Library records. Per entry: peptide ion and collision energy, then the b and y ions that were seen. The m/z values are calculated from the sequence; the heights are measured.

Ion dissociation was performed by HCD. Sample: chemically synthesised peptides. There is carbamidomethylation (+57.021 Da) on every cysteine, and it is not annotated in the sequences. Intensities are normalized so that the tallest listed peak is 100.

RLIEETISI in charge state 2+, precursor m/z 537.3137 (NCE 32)
132.102(69) <y1>
219.134(100) <y2>
471.766(27) <b8(2+)>
512.319(22) <b4>
641.362(25) <b5>
742.409(70) <b6>
855.493(47) <b7>
942.525(22) <b8>

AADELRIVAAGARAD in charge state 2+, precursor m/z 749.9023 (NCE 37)
134.045(9) <y1>
143.081(17) <b2>
205.082(12) <y2>
258.108(27) <b3>
361.183(5) <y3>
385.214(4) <b7(2+)>
387.151(24) <b4>
432.220(4) <y4>
470.267(5) <b9(2+)>
489.242(16) <y5>
500.235(6) <b5>
500.288(7) <y10(2+)>
534.296(4) <b11(2+)>
556.830(80) <y11(2+)>
560.279(19) <y6>
621.352(100) <y12(2+)>
631.316(43) <y7>
647.865(70) <b13(2+)>
656.336(19) <b6>
678.865(10) <y13(2+)>
683.383(12) <b14(2+)>
714.384(4) <y14(2+)>
730.384(54) <y8>
769.420(8) <b7>
843.468(54) <y9>
868.489(16) <b8>
939.526(21) <b9>
1010.563(19) <b10>
1067.584(17) <b11>
1138.621(14) <b12>

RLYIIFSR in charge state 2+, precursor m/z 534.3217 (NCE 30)
175.119(100) <y1>
270.192(8) <b2>
522.303(10) <y4>
546.340(24) <b4>
635.388(11) <y5>
659.424(70) <b5>
798.451(42) <y6>
806.492(37) <b6>
893.524(53) <b7>
911.535(86) <y7>

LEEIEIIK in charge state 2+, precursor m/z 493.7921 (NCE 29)
147.113(24) <y1>
243.134(39) <b2>
260.197(9) <y2>
372.177(19) <b3>
485.261(47) <b4>
502.324(8) <y4>
614.303(6) <b5>
615.408(26) <y5>
744.450(100) <y6>
873.493(59) <y7>

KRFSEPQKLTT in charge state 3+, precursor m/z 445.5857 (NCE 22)
120.066(73) <y1>
221.113(17) <y2>
324.677(42) <b5(2+)>
344.205(100) <y6(2+)>
373.203(14) <b6(2+)>
462.292(15) <y4>
501.280(13) <b8(2+)>
557.822(33) <b9(2+)>
590.351(9) <y5>
608.346(80) <b10(2+)>
648.346(47) <b5>
687.404(54) <y6>

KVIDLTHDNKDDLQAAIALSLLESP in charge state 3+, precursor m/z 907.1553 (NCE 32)
116.071(100) <y1>
203.103(100) <y2>
228.171(4) <b2>
332.145(4) <y3>
341.255(5) <b3>
456.282(13) <b4>
569.366(6) <b5>
640.336(2) <b11(2+)>
645.345(4) <y6>
670.413(4) <b6>
697.849(2) <b12(2+)>
754.391(6) <b13(2+)>
807.472(5) <b7>
818.420(10) <b14(2+)>
853.939(15) <b15(2+)>
889.458(45) <b16(2+)>
922.499(7) <b8>
946.000(40) <b17(2+)>
981.518(38) <b18(2+)>
1025.526(7) <y19(2+)>
1038.060(16) <b19(2+)>
1081.576(17) <b20(2+)>
1138.118(9) <b21(2+)>
1194.660(4) <b22(2+)>

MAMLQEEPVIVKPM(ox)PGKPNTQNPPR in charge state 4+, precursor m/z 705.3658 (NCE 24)
175.119(1) <y1>
203.085(48) <b2>
334.125(64) <b3>
369.224(2) <y3>
447.209(21) <b4>
462.238(5) <y8(2+)>
483.267(1) <y4>
483.914(4) <y13(3+)>
526.612(5) <y14(3+)>
559.635(2) <y15(3+)>
575.268(14) <b5>
597.330(6) <y16(3+)>
603.323(5) <y11(2+)>
611.326(1) <y5>
630.352(2) <y17(3+)>
662.703(100) <y18(3+)>
676.841(1) <y12(2+)>
685.365(1) <b12(2+)>
704.311(8) <b6>
705.717(44) <y19(3+)>
725.367(21) <y13(2+)>
736.712(1) <b20(3+)>
748.732(77) <y20(3+)>
779.399(2) <b21(3+)>
789.414(8) <y14(2+)>
791.418(81) <y21(3+)>
829.113(52) <y22(3+)>
833.353(5) <b7>
838.949(9) <y15(2+)>
872.793(20) <y23(3+)>
895.491(7) <y16(2+)>
896.472(9) <y24(3+)>
923.469(12) <y8>
945.025(2) <y17(2+)>
993.551(29) <y18(2+)>
1029.474(2) <b9>
1058.073(8) <y19(2+)>
1122.594(7) <y20(2+)>
1168.594(1) <b21(2+)>
1186.623(1) <y21(2+)>
1205.639(1) <y11>
1241.627(1) <b11>
1369.722(1) <b12>
1449.727(1) <y13>

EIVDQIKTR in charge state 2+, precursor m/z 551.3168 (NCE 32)
175.119(40) <y1>
243.134(33) <b2>
276.167(13) <y2>
323.206(3) <y5(2+)>
380.719(22) <y6(2+)>
404.262(28) <y3>
430.253(40) <y7(2+)>
457.229(3) <b4>
486.795(9) <y8(2+)>
517.346(25) <y4>
645.404(41) <y5>
760.431(83) <y6>
859.500(100) <y7>

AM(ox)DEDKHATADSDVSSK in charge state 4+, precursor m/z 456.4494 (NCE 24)
147.113(15) <y1>
210.626(9) <y4(2+)>
219.080(3) <b2>
234.145(13) <y2>
321.177(90) <y3>
401.165(11) <b11(3+)>
420.245(38) <y4>
430.175(4) <b12(3+)>
468.518(4) <b13(3+)>
508.211(7) <b9(2+)>
535.272(11) <y5>
543.730(10) <b10(2+)>
601.243(35) <b11(2+)>
622.304(5) <y6>
644.759(18) <b12(2+)>
702.273(100) <b13(2+)>

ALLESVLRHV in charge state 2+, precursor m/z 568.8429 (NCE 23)
118.086(5) <y1>
185.128(39) <b2>
255.145(28) <y2>
298.213(19) <b3>
411.246(20) <y3>
420.240(14) <y7(2+)>
427.255(11) <b4>
476.782(100) <y8(2+)>
510.303(57) <b9(2+)>
524.330(33) <y4>
533.324(17) <y9(2+)>
613.356(7) <b6>
623.399(14) <y5>
710.431(60) <y6>
839.473(63) <y7>
882.541(41) <b8>
952.557(47) <y8>
1019.600(7) <b9>

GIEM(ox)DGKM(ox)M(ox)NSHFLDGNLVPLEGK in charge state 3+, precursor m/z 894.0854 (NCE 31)
147.113(3) <y1>
171.113(11) <b2>
204.134(21) <y2>
300.155(9) <b3>
333.177(16) <y3>
446.261(3) <y4>
543.314(100) <y5>
642.382(8) <y6>
690.273(4) <b12(2+)>
719.888(2) <y13(2+)>
877.863(6) <b15(2+)>
893.943(6) <y16(2+)>
926.531(7) <y9>
963.395(13) <b17(2+)>
1019.937(9) <b18(2+)>
1041.557(9) <y10>
1069.471(3) <b19(2+)>
1154.642(9) <y11>
1301.710(3) <y12>

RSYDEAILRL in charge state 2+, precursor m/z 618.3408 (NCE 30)
132.102(6) <y1>
244.140(3) <b2>
288.203(4) <y2>
401.287(3) <y3>
407.204(3) <b3>
522.231(100) <b4>
552.793(56) <b9(2+)>
585.408(21) <y5>
651.273(22) <b5>
714.451(90) <y6>
722.310(31) <b6>
829.478(8) <y7>
835.394(54) <b7>
948.479(25) <b8>
992.541(13) <y8>
1079.573(25) <y9>